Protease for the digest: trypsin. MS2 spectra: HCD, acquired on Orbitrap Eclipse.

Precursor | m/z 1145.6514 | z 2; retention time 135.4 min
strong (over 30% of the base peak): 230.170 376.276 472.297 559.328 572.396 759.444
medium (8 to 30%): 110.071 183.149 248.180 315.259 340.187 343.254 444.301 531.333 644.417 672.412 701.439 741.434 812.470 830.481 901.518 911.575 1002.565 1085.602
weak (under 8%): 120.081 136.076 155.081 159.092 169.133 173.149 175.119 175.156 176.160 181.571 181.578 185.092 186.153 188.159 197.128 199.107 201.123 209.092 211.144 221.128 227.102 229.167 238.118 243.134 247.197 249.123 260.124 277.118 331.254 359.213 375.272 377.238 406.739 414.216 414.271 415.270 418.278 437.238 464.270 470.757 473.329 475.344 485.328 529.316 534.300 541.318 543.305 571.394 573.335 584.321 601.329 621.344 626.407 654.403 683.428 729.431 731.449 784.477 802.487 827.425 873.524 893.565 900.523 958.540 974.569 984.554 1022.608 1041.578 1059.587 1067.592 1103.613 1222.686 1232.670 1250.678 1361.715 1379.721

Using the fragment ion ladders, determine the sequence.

The precursor has m/z 1145.6514 and charge 2+, which gives a neutral mass of 2289.288 Da.

y-ion series, C-terminus onward, starting at 19.018 (water plus a proton):
y1 376.276: +357.258 = K(+229.16)
y2 475.344: +99.068 = V
y3 572.396: +97.052 = P
y4 701.439: +129.043 = E
y6 911.575: +210.136 = a gap consistent with L/I + P
From the end of the y ladder to the whole peptide (MH+): 1378.72 = an unassigned stretch

b ions in order from the N-terminus, measured from a proton (1.007):
b1 343.254: +342.247 = L/I with the terminal +229.16
b2 472.297: +129.043 = E
b3 559.328: +87.031 = S
b4 672.412: +113.084 = L/I
b5 759.444: +87.032 = S
b6 830.481: +71.037 = A
b7 901.518: +71.037 = A
b8 1002.565: +101.047 = T
b9 1103.613: +101.048 = T
b10 1250.678: +147.065 = F
b11 1379.721: +129.043 = E

Reading, N- to C-terminus: [TMT6plex]-LESLSAATTFE<gap 210.136>EPVK[TMT6plex] (unresolved stretches are given as masses). L = Leu or Ile.

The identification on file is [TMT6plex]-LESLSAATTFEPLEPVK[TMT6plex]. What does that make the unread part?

210.136 = PL (calculated 210.137)
Total: 2289.287 Da calculated, 2289.288 Da from the precursor.

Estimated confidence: 99%
Peak labels:
120.081 F immonium
169.133 internal PV-28
183.149 internal PL-28
197.128 internal PV
199.107 internal EP-28
201.123 internal SL
209.092 internal EP-18
211.144 internal PL
221.128 internal TF-28
227.102 internal EP
230.170 intact tag
243.134 internal LE
249.123 internal TF
277.118 internal FE
315.259 a1
340.187 internal EPL
343.254 b1
376.276 y1
437.238 internal PLEP
444.301 a2
472.297 b2
475.344 y2
531.333 a3
541.318 b3-18
559.328 b3
572.396 y3
644.417 a4
654.403 b4-18
672.412 b4
683.428 y4-18
701.439 y4
731.449 a5
741.434 b5-18
759.444 b5
802.487 a6
812.470 b6-18
830.481 b6
873.524 a7
893.565 y6-18
901.518 b7
911.575 y6
974.569 a8
984.554 b8-18
1002.565 b8
1022.608 y7-18
1085.602 b9-18
1103.613 b9
1222.686 a10
1232.670 b10-18
1250.678 b10
1361.715 b11-18
1379.721 b11